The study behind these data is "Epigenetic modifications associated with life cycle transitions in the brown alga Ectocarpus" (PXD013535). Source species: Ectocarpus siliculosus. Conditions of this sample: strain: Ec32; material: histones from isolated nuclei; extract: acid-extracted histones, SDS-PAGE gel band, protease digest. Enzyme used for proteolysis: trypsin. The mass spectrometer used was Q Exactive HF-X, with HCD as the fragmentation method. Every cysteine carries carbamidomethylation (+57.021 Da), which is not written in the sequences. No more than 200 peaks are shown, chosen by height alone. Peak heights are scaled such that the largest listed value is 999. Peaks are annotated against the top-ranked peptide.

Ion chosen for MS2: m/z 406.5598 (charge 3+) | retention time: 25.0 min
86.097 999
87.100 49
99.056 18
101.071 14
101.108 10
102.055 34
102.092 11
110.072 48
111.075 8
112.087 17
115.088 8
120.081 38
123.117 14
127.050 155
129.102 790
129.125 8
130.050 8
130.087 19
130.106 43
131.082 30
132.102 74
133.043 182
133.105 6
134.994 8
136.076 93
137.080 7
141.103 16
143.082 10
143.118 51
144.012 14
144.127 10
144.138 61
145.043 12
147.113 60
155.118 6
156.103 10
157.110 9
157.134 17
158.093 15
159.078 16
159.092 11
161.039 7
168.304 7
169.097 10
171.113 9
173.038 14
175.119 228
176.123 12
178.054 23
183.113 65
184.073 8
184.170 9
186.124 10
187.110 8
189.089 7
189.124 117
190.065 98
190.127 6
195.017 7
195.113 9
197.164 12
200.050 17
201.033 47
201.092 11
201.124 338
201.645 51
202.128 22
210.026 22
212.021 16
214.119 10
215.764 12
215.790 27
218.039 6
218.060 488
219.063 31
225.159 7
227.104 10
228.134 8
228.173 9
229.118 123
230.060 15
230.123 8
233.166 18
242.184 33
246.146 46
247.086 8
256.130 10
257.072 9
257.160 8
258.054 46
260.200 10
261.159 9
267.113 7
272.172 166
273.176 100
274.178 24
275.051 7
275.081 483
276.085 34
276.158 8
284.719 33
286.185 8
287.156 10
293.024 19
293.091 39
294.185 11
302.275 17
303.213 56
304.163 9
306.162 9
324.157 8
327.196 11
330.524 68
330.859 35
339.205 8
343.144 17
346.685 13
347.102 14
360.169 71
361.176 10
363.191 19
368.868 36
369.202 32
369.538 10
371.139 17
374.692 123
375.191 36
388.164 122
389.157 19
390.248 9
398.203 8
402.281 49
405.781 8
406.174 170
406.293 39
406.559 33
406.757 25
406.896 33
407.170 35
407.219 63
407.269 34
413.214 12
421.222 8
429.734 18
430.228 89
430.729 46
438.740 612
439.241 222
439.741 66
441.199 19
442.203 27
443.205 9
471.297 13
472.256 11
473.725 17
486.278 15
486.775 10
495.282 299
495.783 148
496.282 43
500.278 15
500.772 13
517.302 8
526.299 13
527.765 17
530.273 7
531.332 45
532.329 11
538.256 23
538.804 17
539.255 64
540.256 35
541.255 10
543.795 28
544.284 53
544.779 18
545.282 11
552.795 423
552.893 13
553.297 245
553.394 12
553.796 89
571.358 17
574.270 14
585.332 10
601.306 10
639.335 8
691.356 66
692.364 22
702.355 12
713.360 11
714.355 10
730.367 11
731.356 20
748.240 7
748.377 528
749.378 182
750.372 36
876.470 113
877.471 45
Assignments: 86.097 is immonium L/I, 438.740 is y7++, 748.377 is y6, 218.060 is int(GC), 552.795 is y9++, 201.124 is a2, 495.282 is y8++, 553.297 is y9++ M+1, 175.119 is y1, 439.241 is y7++ M+1, 133.043 is immonium C(cam), 749.378 is y6 M+1, 495.783 is y8++ M+1, 229.118 is b2, 374.692 is y6++, 876.470 is y7, 190.065 is int(GC-CO), 430.228 is y7-NH3++, 553.796 is y9++ M+2, 330.524 is y8+++, 439.741 is y7++ M+2, 691.356 is y5, 303.213 is y2, 544.284 is y9-NH3++, 201.645 is y3++, 402.281 is y3, 87.100 is immonium L/I M+1, 430.729 is y7-NH3++ M+1, 877.471 is y7 M+1, 496.282 is y8++ M+2, 375.191 is y6++ M+1, 368.868 is y9+++, 330.859 is y8+++ M+1, 102.055 is immonium E, 242.184 is int(IK), 406.559 is parent+++, 406.896 is parent+++ M+1, 369.202 is y9+++ M+1, 219.063 is int(GC) M+1, 543.795 is y9-H2O++, 202.128 is a2 M+1, 692.364 is y5 M+1, 731.356 is y6-NH3, 429.734 is y7-H2O++, 112.087 is immonium R-NH3, 158.093 is y1-NH3, 486.278 is y8-H2O++, 347.102 is int(GCE), 176.123 is y1 M+1, 730.367 is y6-H2O, 186.124 is int(KG), 101.108 is immonium K, 369.538 is y9+++ M+2, 157.110 is y1-H2O, 228.173 is int(VK), 286.185 is y2-NH3, 257.160 is y4-H2O++, 230.123 is b2 M+1
Sequence: IDIKGCEVKR 99%
Mass error: -1.8 ppm
Explained intensity: 59%
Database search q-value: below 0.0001
From protein: Alkaline phosphatase (Esi_0016_0048, D7FLI4)